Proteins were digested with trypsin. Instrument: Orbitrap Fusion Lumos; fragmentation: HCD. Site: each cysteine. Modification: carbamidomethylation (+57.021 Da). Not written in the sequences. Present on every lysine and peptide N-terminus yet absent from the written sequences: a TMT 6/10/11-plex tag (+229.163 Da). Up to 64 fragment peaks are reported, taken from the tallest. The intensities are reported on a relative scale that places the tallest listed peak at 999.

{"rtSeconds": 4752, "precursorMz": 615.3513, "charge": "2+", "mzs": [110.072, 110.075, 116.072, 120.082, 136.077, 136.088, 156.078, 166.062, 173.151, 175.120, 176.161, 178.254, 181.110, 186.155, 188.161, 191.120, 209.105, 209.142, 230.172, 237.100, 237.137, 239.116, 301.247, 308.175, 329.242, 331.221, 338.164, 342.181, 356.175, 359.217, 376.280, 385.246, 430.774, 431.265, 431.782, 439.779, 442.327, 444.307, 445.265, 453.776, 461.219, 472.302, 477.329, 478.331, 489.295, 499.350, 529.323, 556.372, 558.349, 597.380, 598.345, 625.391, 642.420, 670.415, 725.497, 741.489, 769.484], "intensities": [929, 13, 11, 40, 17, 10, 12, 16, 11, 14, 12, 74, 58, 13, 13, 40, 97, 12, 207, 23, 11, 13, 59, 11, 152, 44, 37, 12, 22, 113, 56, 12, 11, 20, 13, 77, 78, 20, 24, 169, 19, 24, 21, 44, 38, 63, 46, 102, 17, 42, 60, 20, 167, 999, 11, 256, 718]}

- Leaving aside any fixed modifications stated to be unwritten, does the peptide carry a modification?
  No reportable modification.

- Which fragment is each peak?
  110.072 imm(H)
120.082 imm(F)
181.110 int HA-CO
209.105 int HA
209.142 int VH-CO
230.172 whole tag
237.137 int VH
301.247 a1
308.175 int VHA
329.242 b1
342.181 int IGGN
356.175 int HAF
442.327 b2
445.265 b7-NH3++
453.776 b7++
461.219 y4
489.295 b8++
499.350 b3
556.372 b4
642.420 a5
670.415 b5
741.489 a6
769.484 b6

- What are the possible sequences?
  * VIGGNVHAFS | 99%

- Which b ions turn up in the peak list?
  b1, b2, b3, b4, b5, b6, b7 and b8.

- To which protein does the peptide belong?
  Transcriptional regulator, PadR-like family (Dhaf_3375, B8G2P3), residues 105 to 114.

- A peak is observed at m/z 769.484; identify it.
  It is b6 at m/z 769.484: the first 6 residues (VIGGNV), charge 1+.